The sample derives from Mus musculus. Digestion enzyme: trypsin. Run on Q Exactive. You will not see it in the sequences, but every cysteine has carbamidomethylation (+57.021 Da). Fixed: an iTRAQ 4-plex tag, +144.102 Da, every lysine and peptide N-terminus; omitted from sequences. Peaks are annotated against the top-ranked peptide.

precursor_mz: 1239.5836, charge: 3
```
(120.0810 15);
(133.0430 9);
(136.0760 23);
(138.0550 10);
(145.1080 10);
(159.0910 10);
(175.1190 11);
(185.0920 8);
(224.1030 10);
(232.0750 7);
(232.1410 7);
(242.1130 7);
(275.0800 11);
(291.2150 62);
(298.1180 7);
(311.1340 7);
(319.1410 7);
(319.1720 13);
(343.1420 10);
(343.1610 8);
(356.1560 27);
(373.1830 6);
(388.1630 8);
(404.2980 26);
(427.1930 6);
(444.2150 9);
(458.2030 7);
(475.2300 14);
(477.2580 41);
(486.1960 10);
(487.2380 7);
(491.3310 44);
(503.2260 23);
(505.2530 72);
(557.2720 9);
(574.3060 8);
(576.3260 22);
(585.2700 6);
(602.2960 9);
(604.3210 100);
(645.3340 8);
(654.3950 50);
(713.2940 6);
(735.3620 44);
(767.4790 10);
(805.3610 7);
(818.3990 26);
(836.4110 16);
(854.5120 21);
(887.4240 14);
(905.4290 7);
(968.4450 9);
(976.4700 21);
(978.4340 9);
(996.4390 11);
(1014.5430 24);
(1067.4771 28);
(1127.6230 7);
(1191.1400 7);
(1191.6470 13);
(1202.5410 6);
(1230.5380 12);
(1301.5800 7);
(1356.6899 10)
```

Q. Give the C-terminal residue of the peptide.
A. Lysine (K).

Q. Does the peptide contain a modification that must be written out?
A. No modifications to list.

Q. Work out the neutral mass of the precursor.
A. Take the m/z, subtract 1.00728, multiply what remains by 3, and you get 3715.729 Da.

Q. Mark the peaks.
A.
- 604.3210: b4
- 505.2530: b3
- 291.2150: y1
- 654.3950: y4
- 735.3620: b5
- 491.3310: y3
- 477.2580: a3
- 1067.4771: b8
- 356.1560: internal PSGN
- 404.2980: y2
- 818.3990: b6-H2O
- 1014.5430: y7
- 503.2260: internal PSGNF
- 136.0760: immonium Y
- 576.3260: a4
- 854.5120: y6
- 836.4110: b6
- 120.0810: immonium F
- 319.1720: b2
- 1230.5380: b9
- 275.0800: internal CGG
- 996.4390: b7
- 145.1080: tag ion
- 1356.6899: y10
- 159.0910: immonium W
- 767.4790: y5
- 224.1030: internal PSG-H2O
- 978.4340: b7-H2O
- 133.0430: immonium C(cam)
- 602.2960: internal PSGNFV
- 968.4450: a7
- 388.1630: internal NIC
- 185.0920: internal PS
- 343.1610: internal LDN
- 319.1410: internal GNF
- 487.2380: b3-H2O
- 1301.5800: b10
- 232.0750: internal CA
- 1127.6230: y8
- 232.1410: b1
- 242.1130: internal PSG
- 1202.5410: a9

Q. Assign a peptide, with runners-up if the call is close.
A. SSWVMTCAYAPSGNFVACGGLDNICSIYSLK
Reliability: very strong

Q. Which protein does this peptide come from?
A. Guanine nucleotide-binding protein G(I)/G(S)/G(T) subunit beta-2 (Gnb2, P62880), residues 97 to 127.

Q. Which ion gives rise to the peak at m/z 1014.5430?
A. The annotation at m/z 1014.5430 is y7, which stands for the last 7 residues (CSIYSLK), charge 1+.

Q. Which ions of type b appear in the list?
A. b1, b2, b3, b4, b5, b6, b7, b8, b9 and b10.